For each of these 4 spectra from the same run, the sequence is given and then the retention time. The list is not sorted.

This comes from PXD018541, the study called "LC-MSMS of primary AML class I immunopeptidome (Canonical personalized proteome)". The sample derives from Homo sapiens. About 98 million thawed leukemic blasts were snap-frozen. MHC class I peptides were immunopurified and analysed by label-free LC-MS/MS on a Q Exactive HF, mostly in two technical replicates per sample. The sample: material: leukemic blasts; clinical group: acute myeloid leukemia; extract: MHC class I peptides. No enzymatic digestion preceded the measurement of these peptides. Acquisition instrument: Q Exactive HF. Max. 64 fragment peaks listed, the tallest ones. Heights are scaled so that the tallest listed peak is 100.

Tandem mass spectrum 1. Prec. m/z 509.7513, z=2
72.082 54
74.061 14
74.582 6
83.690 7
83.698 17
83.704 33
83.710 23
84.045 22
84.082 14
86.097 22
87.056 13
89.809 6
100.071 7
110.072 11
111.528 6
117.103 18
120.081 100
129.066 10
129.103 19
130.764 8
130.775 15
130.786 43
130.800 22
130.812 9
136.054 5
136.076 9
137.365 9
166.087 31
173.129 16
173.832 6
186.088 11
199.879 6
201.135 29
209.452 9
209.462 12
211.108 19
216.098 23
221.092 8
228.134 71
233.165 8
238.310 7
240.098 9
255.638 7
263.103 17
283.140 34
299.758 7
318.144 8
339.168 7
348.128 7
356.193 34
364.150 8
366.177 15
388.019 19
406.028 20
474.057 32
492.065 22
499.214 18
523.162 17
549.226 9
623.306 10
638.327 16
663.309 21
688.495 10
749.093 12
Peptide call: VQQPGQTNF (fairly high, 95%)
Interpreted peaks: y1 (166.087), y6 (663.309), b2 (228.134), b3 (356.193), b6 (638.327), y2-NH3 (263.103), y3-NH3 (364.150), y5-NH3 (549.226), b2-NH3 (211.108), b3-NH3 (339.168), internal-QPG (283.140), immonium V (72.082), immonium T (74.061), immonium Q-NH3 (84.045), immonium N (87.056), immonium F (120.081)
RT (min): 38.3

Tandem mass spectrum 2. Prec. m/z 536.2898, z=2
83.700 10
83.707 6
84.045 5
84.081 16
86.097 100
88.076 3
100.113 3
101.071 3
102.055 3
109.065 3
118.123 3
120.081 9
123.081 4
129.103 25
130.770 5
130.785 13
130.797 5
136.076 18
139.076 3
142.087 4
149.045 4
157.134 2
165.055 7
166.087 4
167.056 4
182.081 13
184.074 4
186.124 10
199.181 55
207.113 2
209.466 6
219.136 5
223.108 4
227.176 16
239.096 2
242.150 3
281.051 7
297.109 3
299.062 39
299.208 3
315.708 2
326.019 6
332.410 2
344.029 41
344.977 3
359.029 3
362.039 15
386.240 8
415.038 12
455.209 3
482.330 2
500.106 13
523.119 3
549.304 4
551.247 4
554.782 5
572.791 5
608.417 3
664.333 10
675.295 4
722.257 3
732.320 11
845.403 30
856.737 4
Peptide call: IIIGKSYDY (high, 99%)
Interpreted peaks: y1 (182.081), y2 (297.109), y5 (675.295), y6 (732.320), y7 (845.403), b2 (227.176), a2 (199.181), internal-IGK (299.208), internal-IGKS (386.240), immonium K-NH3 (84.081), immonium L/I (86.097), immonium Y (136.076)
RT (min): 57.9

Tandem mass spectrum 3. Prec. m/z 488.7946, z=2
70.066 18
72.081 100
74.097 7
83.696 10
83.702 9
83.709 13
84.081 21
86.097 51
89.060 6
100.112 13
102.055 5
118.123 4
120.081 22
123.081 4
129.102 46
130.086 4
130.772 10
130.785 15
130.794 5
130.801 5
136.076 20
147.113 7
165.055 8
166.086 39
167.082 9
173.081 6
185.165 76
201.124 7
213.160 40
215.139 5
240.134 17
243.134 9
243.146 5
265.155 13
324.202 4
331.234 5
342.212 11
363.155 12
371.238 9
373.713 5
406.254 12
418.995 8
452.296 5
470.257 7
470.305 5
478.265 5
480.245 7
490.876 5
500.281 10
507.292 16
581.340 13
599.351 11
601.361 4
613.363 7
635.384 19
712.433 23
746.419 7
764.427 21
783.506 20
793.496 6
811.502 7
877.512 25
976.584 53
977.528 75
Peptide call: VLEKGGKVF (high, 99%)
Interpreted peaks: y1 (166.086), y2 (265.155), y5 (507.292), y6 (635.384), y7 (764.427), y8 (877.512), b2 (213.160), b7 (712.433), b8 (811.502), b8++ (406.254), y7-H2O (746.419), y7-H2O++ (373.713), b8-H2O (793.496), a2 (185.165), a8 (783.506), prec (976.584), internal-LE-CO (215.139), internal-LE (243.134), internal-KGG (243.146), internal-GGKV (342.212), internal-KGGK (371.238), immonium V (72.081), immonium K-NH3 (84.081), immonium L/I (86.097), immonium E (102.055), immonium F (120.081)
RT (min): 40.7

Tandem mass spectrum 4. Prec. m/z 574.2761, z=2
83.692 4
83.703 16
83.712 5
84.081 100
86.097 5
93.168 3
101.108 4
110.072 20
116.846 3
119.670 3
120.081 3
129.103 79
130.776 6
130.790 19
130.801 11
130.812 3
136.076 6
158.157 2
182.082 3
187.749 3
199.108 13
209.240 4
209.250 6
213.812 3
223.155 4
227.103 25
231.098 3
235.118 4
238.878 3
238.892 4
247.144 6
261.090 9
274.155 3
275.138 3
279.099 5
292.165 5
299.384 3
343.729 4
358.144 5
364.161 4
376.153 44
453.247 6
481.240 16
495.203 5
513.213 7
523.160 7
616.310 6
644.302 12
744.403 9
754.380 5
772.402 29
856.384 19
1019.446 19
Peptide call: KYTEIHPEM (high, 99%)
Interpreted peaks: y2 (279.099), y3 (376.153), y4 (513.213), y7 (856.384), y8 (1019.446), b2 (292.165), b6 (772.402), y2-H2O (261.090), y3-H2O (358.144), y4-H2O (495.203), b2-H2O (274.155), b2-NH3 (275.138), b6-H2O (754.380), a1 (101.108), a6 (744.403), internal-HPE (364.161), internal-TEIH (481.240), immonium K-NH3 (84.081), immonium L/I (86.097), immonium H (110.072), immonium Y (136.076)
RT (min): 44.2